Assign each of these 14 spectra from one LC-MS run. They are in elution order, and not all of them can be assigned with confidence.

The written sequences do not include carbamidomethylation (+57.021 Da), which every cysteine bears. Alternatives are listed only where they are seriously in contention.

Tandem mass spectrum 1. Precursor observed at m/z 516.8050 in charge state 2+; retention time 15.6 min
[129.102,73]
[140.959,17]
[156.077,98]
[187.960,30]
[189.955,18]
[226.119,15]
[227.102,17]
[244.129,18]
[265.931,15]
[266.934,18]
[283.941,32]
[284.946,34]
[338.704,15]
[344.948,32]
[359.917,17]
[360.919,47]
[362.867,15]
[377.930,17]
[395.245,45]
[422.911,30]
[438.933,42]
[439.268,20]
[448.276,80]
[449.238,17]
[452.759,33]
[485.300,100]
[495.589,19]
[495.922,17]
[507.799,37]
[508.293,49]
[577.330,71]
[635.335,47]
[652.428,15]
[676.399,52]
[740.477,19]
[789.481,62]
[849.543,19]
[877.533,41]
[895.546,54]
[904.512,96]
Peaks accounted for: 156.077 = y(1) | 449.238 = y(3) | 577.330 = y(4) | 676.399 = y(5) | 338.704 = y(5)²⁺ | 789.481 = y(6) | 395.245 = y(6)²⁺ | 904.512 = y(7) | 452.759 = y(7)²⁺ | 244.129 = b(2) | 740.477 = b(6) | 877.533 = b(7) | 439.268 = b(7)²⁺ | 226.119 = b(2)-H2O | 227.102 = b(2)-NH3 | 849.543 = a(7) | 507.799 = p-H2O²⁺ | 508.293 = p-NH3²⁺
Sequences that fit:
1. KDLVKRHH (prob. 99%)
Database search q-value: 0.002
From protein: 1-phosphatidylinositol 4,5-bisphosphate phosphodiesterase beta-1 (PLCB1, Q9NQ66)

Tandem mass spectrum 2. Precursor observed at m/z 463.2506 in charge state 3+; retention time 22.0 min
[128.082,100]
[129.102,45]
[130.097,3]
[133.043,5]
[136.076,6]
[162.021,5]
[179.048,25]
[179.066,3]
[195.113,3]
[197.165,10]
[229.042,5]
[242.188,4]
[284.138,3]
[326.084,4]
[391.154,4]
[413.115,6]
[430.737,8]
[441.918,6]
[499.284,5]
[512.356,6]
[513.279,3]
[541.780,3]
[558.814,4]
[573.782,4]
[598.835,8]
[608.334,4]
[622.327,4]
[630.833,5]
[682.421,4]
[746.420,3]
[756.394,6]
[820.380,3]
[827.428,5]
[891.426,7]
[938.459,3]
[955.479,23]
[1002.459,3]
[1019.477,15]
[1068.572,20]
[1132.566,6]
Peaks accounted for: none made
Sequences that fit: unknown

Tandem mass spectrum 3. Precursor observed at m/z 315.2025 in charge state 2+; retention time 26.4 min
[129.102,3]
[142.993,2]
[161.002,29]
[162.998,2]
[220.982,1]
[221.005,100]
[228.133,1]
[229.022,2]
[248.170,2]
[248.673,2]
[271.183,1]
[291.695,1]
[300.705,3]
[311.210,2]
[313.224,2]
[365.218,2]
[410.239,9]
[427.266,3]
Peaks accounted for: none made
Sequences that fit: no reliable match

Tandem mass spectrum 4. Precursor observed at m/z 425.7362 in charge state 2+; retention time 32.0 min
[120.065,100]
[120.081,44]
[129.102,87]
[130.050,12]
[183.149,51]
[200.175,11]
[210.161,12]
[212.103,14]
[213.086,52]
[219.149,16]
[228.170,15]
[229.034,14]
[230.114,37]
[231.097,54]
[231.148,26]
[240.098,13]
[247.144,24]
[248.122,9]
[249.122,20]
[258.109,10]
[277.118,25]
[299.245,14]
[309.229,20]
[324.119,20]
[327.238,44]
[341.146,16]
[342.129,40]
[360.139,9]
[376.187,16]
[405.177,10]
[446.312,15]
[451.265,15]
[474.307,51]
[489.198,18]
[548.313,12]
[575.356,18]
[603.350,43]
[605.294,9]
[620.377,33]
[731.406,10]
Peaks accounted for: 120.065 = y(1) | 248.122 = y(2) | 228.170 = b(2) | 327.238 = b(3) | 474.307 = b(4) | 603.350 = b(5) | 731.406 = b(6) | 230.114 = y(2)-H2O | 231.097 = y(2)-NH3 | 360.139 = y(3)-NH3 | 605.294 = y(5)-H2O | 210.161 = b(2)-H2O | 309.229 = b(3)-H2O | 200.175 = a(2) | 299.245 = a(3) | 446.312 = a(4) | 575.356 = a(5) | 219.149 = internal VF-CO | 240.098 = internal EQ-H2O | 247.144 = internal VF | 249.122 = internal FE-CO | 258.109 = internal EQ | 277.118 = internal FE | 376.187 = internal VFE | 405.177 = internal FEQ | 120.081 = imm F
Sequences that fit:
1. KVVFEQT (prob. 90%)
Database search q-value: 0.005
From protein: Triosephosphate isomerase (TPI1, P60174)

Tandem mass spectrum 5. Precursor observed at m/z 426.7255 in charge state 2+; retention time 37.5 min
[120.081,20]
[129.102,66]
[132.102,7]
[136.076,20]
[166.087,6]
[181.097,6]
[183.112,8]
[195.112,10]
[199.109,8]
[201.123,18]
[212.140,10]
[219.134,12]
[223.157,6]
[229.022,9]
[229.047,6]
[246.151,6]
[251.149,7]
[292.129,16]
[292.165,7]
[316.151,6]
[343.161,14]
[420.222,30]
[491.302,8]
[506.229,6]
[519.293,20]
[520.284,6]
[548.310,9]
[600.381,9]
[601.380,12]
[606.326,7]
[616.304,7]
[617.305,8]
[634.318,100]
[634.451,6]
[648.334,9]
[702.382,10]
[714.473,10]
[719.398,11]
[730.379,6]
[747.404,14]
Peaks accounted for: 219.134 = y(2) | 292.165 = b(2) | 420.222 = b(3) | 519.293 = b(4) | 634.318 = b(5) | 747.404 = b(6) | 201.123 = y(2)-H2O | 316.151 = y(3)-H2O | 616.304 = b(5)-H2O | 730.379 = b(6)-NH3 | 606.326 = a(5) | 292.129 = internal YQ | 343.161 = internal QVD | 136.076 = imm Y
Sequences that fit:
1. KYQVDLS (prob. 90%)
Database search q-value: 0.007
From protein: Sodium/potassium-transporting ATPase subunit alpha-2 (ATP1A2, P50993)

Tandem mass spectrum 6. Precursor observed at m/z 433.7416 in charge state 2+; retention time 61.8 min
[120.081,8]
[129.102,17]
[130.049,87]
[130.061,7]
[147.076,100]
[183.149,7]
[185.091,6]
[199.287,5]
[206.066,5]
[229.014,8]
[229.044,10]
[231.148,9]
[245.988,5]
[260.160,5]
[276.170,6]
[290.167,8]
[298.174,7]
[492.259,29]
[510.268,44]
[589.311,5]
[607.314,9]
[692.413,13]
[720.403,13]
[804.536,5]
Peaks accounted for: 147.076 = y(1) | 260.160 = y(2) | 276.170 = b(2) | 510.268 = b(4) | 607.314 = b(5) | 720.403 = b(6) | 130.049 = y(1)-NH3 | 492.259 = b(4)-H2O | 589.311 = b(5)-H2O | 692.413 = a(6) | 185.091 = internal SP | 298.174 = internal SPL | 120.081 = imm F
Sequences that fit:
1. KFFSPLQ (prob. 85%)
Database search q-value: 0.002
From protein: 2,4-dienoyl-CoA reductase [(3E)-enoyl-CoA-producing], mitochondrial (DECR1, Q16698)

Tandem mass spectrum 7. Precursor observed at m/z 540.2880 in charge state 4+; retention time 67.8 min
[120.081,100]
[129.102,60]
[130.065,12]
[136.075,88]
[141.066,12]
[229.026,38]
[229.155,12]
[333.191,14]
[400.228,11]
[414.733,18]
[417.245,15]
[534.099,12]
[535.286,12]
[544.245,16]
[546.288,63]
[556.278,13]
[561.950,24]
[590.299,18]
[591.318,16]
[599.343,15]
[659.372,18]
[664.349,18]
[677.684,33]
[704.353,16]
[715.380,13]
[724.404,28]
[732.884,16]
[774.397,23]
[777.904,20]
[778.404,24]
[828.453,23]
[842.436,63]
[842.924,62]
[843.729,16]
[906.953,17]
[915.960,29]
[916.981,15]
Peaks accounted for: 229.155 = y(2) | 129.102 = b(2)²⁺ | 777.904 = b(14)²⁺ | 561.950 = b(15)³⁺ | 915.960 = b(16)²⁺ | 906.953 = b(16)-H2O²⁺ | 120.081 = imm F | 778.404 = b(14)²⁺ iso1
Sequences that fit:
1. KKSGGRTEHPFTVEEFVLP (prob. 90%)
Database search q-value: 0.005
From protein: Alpha-2-macroglobulin (A2M, P01023)
Probably co-isolated: KKAEAAASALADADADLEERL (4+), giving 417.245 = y(3) | 546.288 = y(4) | 659.372 = y(5) | 774.397 = y(6) | 828.453 = b(9)

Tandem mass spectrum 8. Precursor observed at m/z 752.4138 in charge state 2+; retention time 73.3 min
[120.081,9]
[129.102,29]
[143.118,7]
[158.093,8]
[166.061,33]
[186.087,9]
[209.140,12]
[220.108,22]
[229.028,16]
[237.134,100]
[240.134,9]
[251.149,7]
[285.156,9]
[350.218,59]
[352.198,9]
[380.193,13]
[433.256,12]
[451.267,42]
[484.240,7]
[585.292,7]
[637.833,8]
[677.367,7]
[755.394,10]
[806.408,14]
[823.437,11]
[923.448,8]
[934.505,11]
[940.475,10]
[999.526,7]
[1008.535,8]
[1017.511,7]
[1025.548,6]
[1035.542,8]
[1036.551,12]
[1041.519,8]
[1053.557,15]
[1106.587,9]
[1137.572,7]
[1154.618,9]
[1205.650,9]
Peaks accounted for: 755.394 = y(7) | 637.833 = y(11)²⁺ | 1035.542 = b(9) | 251.149 = y(2)-H2O | 451.267 = y(4)-H2O
Sequences that fit:
1. KTLKDYNTALSLH (prob. 45%)

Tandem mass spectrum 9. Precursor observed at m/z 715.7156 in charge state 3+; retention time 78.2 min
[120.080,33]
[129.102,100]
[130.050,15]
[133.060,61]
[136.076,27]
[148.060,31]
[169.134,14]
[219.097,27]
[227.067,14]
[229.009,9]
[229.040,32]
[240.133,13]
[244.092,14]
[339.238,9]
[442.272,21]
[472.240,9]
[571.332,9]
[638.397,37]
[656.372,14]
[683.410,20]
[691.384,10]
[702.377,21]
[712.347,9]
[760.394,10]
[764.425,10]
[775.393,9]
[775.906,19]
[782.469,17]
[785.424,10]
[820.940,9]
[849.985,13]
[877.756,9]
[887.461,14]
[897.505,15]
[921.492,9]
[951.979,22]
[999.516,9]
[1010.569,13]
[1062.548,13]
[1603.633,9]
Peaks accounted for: 148.060 = y(1) | 219.097 = y(2) | 442.272 = b(4) | 683.410 = b(6) | 782.469 = b(7) | 897.505 = b(8) | 1010.569 = b(9) | 130.050 = y(1)-H2O
Sequences that fit:
1. KLEAQLVDLKSELTETQAE (prob. 90%)
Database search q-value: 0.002
From protein: Golgi-associated PDZ and coiled-coil motif-containing protein (GOPC, Q9HD26)

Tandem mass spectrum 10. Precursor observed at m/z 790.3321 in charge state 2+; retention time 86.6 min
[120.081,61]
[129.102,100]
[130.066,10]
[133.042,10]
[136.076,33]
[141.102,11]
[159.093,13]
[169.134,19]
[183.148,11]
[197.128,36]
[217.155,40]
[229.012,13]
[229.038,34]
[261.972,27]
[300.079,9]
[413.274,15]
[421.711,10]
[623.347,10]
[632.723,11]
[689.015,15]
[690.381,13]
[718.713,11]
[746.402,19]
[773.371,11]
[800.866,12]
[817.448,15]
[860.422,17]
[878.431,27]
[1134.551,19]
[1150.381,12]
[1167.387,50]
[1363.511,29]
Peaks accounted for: none made
Sequences that fit: unknown

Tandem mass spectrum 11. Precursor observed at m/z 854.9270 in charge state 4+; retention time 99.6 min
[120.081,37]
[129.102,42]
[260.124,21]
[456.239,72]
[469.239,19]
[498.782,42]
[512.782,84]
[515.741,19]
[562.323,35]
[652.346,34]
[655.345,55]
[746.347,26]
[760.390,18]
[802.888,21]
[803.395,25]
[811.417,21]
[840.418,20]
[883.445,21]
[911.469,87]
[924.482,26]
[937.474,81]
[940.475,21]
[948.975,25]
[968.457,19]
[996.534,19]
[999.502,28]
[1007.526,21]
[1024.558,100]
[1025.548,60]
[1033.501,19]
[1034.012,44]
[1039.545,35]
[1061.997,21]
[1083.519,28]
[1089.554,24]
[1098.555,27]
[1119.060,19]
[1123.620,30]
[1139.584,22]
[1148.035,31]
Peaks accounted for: 746.347 = y(13)²⁺ | 1025.548 = b(8) | 1007.526 = b(8)-H2O | 120.081 = imm F
Sequences that fit:
1. KYFRTEISQVTPTGAVM(+15.99)TYAPTSIPM(+15.99)EKTH (prob. 40%)

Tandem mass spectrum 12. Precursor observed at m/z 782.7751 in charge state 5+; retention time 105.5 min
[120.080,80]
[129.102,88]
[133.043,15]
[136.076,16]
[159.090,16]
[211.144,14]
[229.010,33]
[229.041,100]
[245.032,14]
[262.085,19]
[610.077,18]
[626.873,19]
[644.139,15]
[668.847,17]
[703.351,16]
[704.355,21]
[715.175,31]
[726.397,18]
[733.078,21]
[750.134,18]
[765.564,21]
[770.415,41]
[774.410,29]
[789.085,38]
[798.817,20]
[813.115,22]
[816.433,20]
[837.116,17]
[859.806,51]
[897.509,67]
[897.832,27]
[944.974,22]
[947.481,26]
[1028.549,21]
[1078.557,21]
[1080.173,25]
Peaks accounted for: none made
Sequences that fit: unknown

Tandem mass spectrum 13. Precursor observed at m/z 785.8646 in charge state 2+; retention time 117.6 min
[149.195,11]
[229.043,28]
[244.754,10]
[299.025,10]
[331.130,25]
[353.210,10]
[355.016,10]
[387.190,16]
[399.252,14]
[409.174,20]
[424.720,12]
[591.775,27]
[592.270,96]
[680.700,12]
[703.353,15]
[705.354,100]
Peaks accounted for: none made
Sequences that fit: unknown

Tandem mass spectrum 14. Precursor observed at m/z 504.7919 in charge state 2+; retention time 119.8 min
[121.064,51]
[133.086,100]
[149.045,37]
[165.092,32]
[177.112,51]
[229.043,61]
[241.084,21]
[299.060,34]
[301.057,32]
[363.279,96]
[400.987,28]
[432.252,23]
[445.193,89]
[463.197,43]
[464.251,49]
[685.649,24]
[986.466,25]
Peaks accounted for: none made
Sequences that fit: no peptide assigned

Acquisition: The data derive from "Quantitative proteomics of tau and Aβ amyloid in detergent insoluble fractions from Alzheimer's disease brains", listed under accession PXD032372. Species sampled: Homo sapiens. Sarkosyl-insoluble pellets from frontal cortex of Alzheimer's disease brains were analysed by quantitative proteomics to measure amyloid-beta and tau peptides and their modifications. All runs are from AD brains; there is no control group. Proteolysis: Lys-N. Instrument: Orbitrap Eclipse (fragmentation by HCD).